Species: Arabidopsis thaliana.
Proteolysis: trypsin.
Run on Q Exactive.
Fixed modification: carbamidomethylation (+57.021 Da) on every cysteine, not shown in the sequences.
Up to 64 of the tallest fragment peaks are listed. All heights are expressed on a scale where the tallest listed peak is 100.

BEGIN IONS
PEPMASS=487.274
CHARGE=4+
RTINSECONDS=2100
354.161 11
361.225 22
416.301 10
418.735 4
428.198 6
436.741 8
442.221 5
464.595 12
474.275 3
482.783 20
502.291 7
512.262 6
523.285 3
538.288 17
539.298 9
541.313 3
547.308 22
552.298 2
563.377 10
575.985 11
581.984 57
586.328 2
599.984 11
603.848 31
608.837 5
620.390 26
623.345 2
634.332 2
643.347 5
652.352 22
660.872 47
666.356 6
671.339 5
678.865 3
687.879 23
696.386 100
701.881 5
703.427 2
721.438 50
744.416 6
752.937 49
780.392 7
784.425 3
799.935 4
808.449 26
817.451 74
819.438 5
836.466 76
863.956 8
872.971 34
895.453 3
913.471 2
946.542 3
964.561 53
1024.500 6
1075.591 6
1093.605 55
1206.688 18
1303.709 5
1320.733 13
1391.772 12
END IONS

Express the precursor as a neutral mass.
That works out to 1945.067 Da: (m/z − 1.00728) × 4.

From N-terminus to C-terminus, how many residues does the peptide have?
Residues: 17.

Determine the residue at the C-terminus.
Arginine, written R.

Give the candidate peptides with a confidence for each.
#1 IAQEIANLEKDTGFKLR (0.99)

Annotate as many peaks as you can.
y6++ 361.225
y3 416.301
y7++ 418.735
y12+++ 464.595
y8-NH3++ 474.275
y8++ 482.783
y13+++ 502.291
b5-NH3 538.288
y9++ 547.308
y10++ 603.848
y5 620.390
y11-NH3++ 652.352
y11++ 660.872
y12-NH3++ 687.879
y12++ 696.386
y6-H2O 703.427
y6 721.438
y13-NH3++ 744.416
y13++ 752.937
y14-H2O++ 808.449
y14++ 817.451
y7-NH3 819.438
y7 836.466
y15-NH3++ 872.971
y8-H2O 946.542
y8 964.561
y9-H2O 1075.591
y9 1093.605
y10 1206.688
y11-NH3 1303.709
y11 1320.733
y12 1391.772